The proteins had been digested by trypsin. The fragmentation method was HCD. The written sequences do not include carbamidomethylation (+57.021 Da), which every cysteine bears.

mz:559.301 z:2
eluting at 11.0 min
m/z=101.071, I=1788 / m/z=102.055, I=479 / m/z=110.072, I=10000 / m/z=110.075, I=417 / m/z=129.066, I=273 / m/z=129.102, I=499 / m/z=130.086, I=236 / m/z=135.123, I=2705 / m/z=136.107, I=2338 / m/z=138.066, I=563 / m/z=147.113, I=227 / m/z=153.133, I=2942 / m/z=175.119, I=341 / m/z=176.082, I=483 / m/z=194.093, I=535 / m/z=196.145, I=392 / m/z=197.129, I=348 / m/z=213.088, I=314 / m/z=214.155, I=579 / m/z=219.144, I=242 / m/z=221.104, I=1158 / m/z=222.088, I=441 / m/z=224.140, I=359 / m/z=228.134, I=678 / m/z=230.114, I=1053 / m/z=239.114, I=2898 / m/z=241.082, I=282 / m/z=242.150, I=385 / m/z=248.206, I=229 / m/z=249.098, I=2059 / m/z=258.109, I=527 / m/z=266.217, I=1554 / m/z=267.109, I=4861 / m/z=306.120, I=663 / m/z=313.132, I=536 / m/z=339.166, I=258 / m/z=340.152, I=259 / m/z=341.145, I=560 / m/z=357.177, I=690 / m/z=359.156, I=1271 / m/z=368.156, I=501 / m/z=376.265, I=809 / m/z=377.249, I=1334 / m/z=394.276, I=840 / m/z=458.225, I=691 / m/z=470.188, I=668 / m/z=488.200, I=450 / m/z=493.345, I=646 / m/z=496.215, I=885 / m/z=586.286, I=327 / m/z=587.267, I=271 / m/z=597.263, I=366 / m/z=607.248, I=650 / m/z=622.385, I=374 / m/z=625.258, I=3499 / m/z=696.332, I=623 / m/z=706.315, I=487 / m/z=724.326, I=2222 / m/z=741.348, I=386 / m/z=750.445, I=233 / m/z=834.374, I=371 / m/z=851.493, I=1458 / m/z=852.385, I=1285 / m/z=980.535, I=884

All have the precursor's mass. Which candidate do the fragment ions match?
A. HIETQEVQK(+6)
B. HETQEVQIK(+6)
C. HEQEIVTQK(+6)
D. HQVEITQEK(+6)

B

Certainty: 99%
Annotation: 101.071 (imm. Q); 102.055 (imm. E); 110.072 (imm. H); 135.123 (y1-H2O+); 136.107 (y1-NH3+); 153.133 (y1+); 214.155 (internal-QI-CO); 228.134 (internal-VQ); 230.114 (internal-TQ); 239.114 (a2+); 242.150 (internal-QI); 248.206 (y2-H2O+); 249.098 (b2-H2O+); 258.109 (internal-QE); 266.217 (y2+); 267.109 (b2+); 313.132 (b5++); 339.166 (internal-QEV-H2O); 341.145 (internal-ETQ-H2O); 357.177 (internal-QEV); 359.156 (internal-ETQ); 368.156 (b3+); 376.265 (y3-H2O+); 377.249 (y3-NH3+); 394.276 (y3+); 458.225 (internal-TQEV); 488.200 (internal-ETQE); 493.345 (y4+); 496.215 (b4+); 597.263 (a5+); 607.248 (b5-H2O+); 622.385 (y5+); 625.258 (b5+); 696.332 (a6+); 706.315 (b6-H2O+); 724.326 (b6+); 750.445 (y6+); 834.374 (b7-H2O+); 851.493 (y7+); 852.385 (b7+); 980.535 (y8+)